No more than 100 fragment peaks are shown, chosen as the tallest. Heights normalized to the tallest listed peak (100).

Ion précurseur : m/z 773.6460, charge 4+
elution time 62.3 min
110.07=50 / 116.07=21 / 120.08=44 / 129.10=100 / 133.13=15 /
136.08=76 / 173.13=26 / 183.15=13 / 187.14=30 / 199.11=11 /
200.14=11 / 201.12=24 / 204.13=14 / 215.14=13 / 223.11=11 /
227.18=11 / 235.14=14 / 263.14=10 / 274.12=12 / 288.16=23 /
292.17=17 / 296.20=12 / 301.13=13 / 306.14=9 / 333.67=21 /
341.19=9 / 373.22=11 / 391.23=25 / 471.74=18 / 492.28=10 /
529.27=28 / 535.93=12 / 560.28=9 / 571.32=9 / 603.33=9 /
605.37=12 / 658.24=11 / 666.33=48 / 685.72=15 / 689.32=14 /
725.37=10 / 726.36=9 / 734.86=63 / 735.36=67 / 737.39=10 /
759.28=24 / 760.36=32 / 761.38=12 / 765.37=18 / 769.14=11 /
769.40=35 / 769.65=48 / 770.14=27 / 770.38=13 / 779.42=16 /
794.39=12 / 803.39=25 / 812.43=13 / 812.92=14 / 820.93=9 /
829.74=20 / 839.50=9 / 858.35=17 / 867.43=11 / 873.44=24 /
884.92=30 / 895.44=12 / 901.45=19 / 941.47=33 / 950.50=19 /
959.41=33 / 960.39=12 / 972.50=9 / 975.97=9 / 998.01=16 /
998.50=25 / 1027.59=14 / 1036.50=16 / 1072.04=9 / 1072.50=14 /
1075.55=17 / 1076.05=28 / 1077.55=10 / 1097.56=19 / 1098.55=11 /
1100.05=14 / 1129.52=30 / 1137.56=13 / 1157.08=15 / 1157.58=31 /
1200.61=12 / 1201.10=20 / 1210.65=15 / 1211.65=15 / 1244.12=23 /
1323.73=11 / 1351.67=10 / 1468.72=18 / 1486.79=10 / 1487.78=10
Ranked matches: {"KYVTLSSNGFLLYHPSINDYIHSTHGK": "almost certain"}
Modifications: none | Monoisotopic mass: 3090.5563 Da | Error: -0.5 ppm | Bonds covered: 20 of 26 | Organism: Homo sapiens | Order not shown by the fragments: K1-Y2, P15-S16, I17-D19, S23-T24, G26-K27
Ions assigned: 110.07: immonium H, 120.08: immonium F, 129.10: y(1)-H2O+, 136.08: immonium Y, 173.13: internal-VT-CO, 187.14: internal-TL-CO, 201.12: internal-VT, 204.13: y(2)+, 215.14: internal-TL, 227.18: internal-LL, 235.14: internal-YV-CO, 263.14: internal-YV, 288.16: internal-LSS, 292.17: b(2)+, 301.13: internal-YH, 333.67: y(6)++, 341.19: y(3)+, 373.22: b(3)-H2O+, 391.23: b(3)+, 471.74: y(8)++, 492.28: b(4)+, 529.27: y(5)+, 535.93: y(14)+++, 603.33: b(16)+++, 605.37: b(5)+, 666.33: y(6)+, 726.36: y(13)-NH3++, 734.86: y(13)++, 735.36: y(13)++ isotope, 769.14: precursor-H2O++++, 769.40: precursor-NH3++++, 769.65: precursor-NH3++++ isotope, 779.42: b(7)+, 794.39: y(14)-H2O++, 803.39: y(14)++, 812.43: b(14)++, 829.74: y(22)+++, 867.43: y(23)+++, 884.92: y(15)++, 941.47: y(16)++, 950.50: b(9)+, 998.01: y(17)++, 1075.55: b(19)++, 1076.05: b(19)++ isotope, 1097.56: b(10)+, 1100.05: y(19)++, 1157.08: b(20)++, 1157.58: b(20)++ isotope, 1200.61: y(21)++, 1201.10: y(21)++ isotope, 1210.65: b(11)+, 1211.65: b(11)+ isotope, 1244.12: y(22)++, 1323.73: b(12)+, 1468.72: y(13)+, 1486.79: b(13)+

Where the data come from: Material from Homo sapiens was analysed. The protease here was trypsin. Spectra were acquired by HCD fragmentation.